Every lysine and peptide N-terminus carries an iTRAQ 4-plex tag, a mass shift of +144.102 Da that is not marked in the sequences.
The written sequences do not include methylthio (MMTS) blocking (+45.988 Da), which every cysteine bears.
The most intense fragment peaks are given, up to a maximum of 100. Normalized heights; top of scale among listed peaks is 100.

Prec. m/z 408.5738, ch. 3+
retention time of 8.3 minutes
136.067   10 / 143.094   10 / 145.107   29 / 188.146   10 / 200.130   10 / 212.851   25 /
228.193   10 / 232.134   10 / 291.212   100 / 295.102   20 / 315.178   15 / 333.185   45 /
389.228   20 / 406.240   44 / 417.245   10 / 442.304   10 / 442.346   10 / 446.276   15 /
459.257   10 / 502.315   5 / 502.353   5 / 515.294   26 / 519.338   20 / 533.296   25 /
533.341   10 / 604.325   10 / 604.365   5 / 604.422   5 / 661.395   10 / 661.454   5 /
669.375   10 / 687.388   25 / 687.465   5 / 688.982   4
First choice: STLSATIDK
How sure: very strong
Formula: C47[13C]6H94N12[15N]2O18; Mass error: -1.4 ppm; Matched intensity: 58%; Bonds covered: 6 of 8; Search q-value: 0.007; Protein match: Thioredoxin (COLO4_33803, A0A1R3GR96); Residues the ladder does not order: S1-T2, T6-I7
Assignments: 145.107 (whole tag); 291.212 (y1); 315.178 (b2-H2O); 333.185 (b2); 406.240 (y2); 446.276 (b3); 515.294 (b4-H2O); 533.296 (b4); 604.325 (b5); 687.388 (b6-H2O)

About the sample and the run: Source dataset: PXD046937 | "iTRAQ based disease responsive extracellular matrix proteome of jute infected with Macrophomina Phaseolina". Material from Corchorus olitorius was analysed. The study asks how the extracellular matrix (cell wall) proteome of jute seedlings changes over time after infection with the stem rot fungus Macrophomina phaseolina. An uninfected control and samples taken at 24, 48 and 96 hours post infection were labelled with iTRAQ 4-plex, pooled, split by SCX into eight fractions and analysed by LC-MS/MS, with four biological replicates described. Conditions of this sample: run type: fraction series; material: seedling extracellular matrix; extract: CaCl2-extracted cell wall proteins; itraq mix: uninfected control (114), Macrophomina phaseolina infected 24 h (115), 48 h (116), 96 h (117); fraction: SCX fraction 2. The enzyme used for digestion was trypsin. Acquisition instrument: TripleTOF 6600.